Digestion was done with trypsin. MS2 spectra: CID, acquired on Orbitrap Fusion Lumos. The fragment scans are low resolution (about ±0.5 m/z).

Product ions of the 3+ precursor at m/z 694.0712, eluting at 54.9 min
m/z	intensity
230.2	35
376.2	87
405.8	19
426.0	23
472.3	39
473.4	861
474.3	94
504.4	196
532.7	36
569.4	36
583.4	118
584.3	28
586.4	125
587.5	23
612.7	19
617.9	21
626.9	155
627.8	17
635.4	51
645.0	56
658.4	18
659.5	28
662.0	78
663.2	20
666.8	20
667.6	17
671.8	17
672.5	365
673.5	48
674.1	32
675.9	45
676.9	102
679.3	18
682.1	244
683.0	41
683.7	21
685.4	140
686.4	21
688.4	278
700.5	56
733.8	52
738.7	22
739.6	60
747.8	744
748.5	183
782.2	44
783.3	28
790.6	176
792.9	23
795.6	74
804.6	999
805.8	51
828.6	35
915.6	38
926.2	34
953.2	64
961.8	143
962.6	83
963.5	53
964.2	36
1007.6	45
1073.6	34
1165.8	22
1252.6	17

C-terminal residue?
K (lysine).

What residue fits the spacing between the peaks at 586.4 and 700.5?
Gap of 114.1 observed, consistent with residue mass 114.0 for asparagine (N).

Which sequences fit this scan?
1. [+229.1629]-K[+229.1629]GSFEGTSQNLPK[+229.1629]	99%

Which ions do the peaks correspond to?
376.2: y1
473.4: y2
474.3: y2 M+1
504.4: b5 2+
532.7: b6 2+
569.4: y3-NH3
583.4: b7 2+
586.4: y3
626.9: b8 2+
682.1: b9-H2O 2+
688.4: parent-H2O 3+
700.5: y4
747.8: b10 2+ or y12 2+
804.6: b11 2+
828.6: y5
915.6: y6
1007.6: b5
1073.6: y8
1165.8: b7
1252.6: b8